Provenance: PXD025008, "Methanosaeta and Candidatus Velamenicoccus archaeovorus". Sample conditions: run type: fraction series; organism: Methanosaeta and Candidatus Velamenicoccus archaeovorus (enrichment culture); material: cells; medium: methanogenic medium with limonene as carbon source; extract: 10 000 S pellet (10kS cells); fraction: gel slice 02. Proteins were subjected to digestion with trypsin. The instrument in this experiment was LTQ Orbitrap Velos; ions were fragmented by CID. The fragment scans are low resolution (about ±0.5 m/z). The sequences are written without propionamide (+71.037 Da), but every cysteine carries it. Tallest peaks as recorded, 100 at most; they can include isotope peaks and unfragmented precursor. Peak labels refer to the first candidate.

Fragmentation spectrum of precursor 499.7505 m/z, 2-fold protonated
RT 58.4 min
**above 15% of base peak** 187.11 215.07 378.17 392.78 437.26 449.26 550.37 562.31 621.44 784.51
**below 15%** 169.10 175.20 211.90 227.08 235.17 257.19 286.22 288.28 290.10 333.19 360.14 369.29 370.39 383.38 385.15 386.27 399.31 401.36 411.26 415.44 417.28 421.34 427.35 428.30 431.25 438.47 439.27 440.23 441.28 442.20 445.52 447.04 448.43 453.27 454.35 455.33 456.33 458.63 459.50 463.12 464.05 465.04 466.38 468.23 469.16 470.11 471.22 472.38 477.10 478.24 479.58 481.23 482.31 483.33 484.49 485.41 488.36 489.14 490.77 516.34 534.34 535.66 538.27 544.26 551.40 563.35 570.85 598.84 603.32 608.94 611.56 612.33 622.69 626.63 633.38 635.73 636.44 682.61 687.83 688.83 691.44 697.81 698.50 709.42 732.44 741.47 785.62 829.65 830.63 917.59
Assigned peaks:
y1+ 175.20
y2+ 290.10
y3+ 437.26
y4+ 550.37
y5+ 621.44
y6+ 784.51
y6++ 392.78
b2+ 215.07
b3+ 378.17
b4+ 449.26
b5+ 562.31
b6+ 709.42
b5-H2O+ 544.26
b6-H2O+ 691.44
a2+ 187.11
a5+ 534.34
prec-H2O++ 490.77
y4+ isotope 551.40
b5+ isotope 563.35
y6+ isotope 785.62
Potential peptides:
* DVYALFDR: very strong
Calculated monoisotopic mass: 997.4869 Da; Precursor error: -0.4 ppm; Explained intensity: 70%; Cleavages seen: 6 of 7